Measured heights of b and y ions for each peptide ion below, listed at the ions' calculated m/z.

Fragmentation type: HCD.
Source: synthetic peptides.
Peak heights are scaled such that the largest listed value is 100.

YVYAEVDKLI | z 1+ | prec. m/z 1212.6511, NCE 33
245.186 ... 5 y2
263.139 ... 100 b2
373.281 ... 20 y3
426.202 ... 76 b3
488.308 ... 12 y4
497.239 ... 46 b4
587.376 ... 7 y5
626.282 ... 53 b5
716.419 ... 3 y6
725.350 ... 10 b6
840.377 ... 9 b7
968.472 ... 6 b8
1081.556 ... 39 b9

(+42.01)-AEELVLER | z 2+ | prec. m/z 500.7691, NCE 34
175.119 ... 49 y1
243.098 ... 43 b2
304.162 ... 26 y2
372.140 ... 57 b3
417.246 ... 90 y3
485.224 ... 15 b4
516.314 ... 100 y4
629.398 ... 72 y5
758.441 ... 41 y6
887.483 ... 11 y7

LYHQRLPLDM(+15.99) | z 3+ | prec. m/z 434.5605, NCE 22
166.053 ... 37 y1
277.155 ... 5 b2
281.080 ... 13 y2
349.690 ... 3 b5++
406.232 ... 10 b6++
414.214 ... 6 b3
454.759 ... 11 b7++
491.217 ... 1 y4
511.301 ... 27 b8++
513.263 ... 6 y8++
542.272 ... 2 b4
568.814 ... 100 b9++
594.795 ... 4 y9++
698.373 ... 2 b5
811.457 ... 3 b6

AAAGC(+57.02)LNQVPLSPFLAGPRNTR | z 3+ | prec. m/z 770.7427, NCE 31
143.081 ... 4 b2
175.119 ... 2 y1
214.119 ... 2 b3
271.140 ... 2 b4
431.171 ... 3 b5
544.255 ... 2 b6
564.817 ... 3 y10++
608.333 ... 3 y11++
658.298 ... 1 b7
664.875 ... 1 y12++
713.402 ... 100 y13++
762.936 ... 27 y14++
771.422 ... 6 y7
786.356 ... 2 b8
826.965 ... 14 y15++
883.987 ... 29 y16++
885.425 ... 2 b9
940.529 ... 13 y17++
1020.544 ... 3 y18++
1049.055 ... 5 y19++
1084.573 ... 2 y20++